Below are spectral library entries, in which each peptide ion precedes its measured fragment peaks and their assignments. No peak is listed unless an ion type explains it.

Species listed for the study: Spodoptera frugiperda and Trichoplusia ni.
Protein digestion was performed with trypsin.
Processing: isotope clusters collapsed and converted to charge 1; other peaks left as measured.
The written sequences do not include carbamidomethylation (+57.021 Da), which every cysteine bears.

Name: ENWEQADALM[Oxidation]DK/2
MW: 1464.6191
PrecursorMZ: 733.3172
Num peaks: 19
129.102 15 y1-H2O
159.092 100 W immonium
226.083 15 b2-H2O
244.094 52 b2
262.139 16 y2
316.131 10 internal-WE
409.175 19 y3
413.149 11 b3-NH3
522.258 13 y4
529.299 13 y5-CH4SO
593.291 15 y5
708.322 30 y6
715.366 31 y7-CH4SO
779.361 70 y7
843.419 11 y8-CH4SO
890.396 30 y8-NH3
907.419 18 y8
972.466 16 y9-CH4SO
1036.459 68 y9
Match confidence: 0.99